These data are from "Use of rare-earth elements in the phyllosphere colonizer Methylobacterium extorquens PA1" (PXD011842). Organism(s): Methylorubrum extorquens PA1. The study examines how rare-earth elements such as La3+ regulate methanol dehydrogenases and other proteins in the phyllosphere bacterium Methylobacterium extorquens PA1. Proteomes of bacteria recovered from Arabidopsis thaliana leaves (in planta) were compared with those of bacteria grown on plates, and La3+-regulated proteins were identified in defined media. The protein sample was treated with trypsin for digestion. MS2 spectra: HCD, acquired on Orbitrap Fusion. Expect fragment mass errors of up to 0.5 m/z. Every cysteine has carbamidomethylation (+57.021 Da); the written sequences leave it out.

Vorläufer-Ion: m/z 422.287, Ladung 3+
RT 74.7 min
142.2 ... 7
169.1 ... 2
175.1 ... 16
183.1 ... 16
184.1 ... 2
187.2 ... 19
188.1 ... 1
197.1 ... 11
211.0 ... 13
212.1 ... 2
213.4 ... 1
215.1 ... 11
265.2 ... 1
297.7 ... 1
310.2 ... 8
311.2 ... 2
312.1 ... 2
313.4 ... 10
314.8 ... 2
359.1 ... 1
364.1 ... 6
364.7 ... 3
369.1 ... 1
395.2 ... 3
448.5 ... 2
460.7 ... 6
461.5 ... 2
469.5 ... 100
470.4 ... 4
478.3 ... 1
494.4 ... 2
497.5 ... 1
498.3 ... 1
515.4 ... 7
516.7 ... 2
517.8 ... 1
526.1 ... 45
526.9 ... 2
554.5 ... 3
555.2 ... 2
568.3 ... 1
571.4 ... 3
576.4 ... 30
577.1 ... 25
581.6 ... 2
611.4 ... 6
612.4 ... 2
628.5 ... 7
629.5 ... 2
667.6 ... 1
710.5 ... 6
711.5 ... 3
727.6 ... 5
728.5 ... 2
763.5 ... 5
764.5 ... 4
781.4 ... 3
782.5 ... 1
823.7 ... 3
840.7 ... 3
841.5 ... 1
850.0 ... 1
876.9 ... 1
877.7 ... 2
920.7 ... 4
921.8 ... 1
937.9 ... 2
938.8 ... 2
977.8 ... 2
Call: ITLPIVLALRR
How sure: 99%
Also possible: none in contention
Molecular formula: C59H109N17O13 | Share of listed intensity explained: 63% | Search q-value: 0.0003 | Neutral mass: 1263.839 Da | Stretches of unproven order: A8-R10
Peak labels: y1 175.1, a2 187.2, b2-H2O 197.1, b2 215.1, y8^3 313.4, y8^2 469.5, y4 515.4, y9^2 526.1, y10^2 576.4, y5-NH3 611.4, y5-NH3 13C 612.4, y5 628.5, y5 13C 629.5, y6-NH3 710.5, y6-NH3 13C 711.5, y6 727.6, y6 13C 728.5, y7 840.7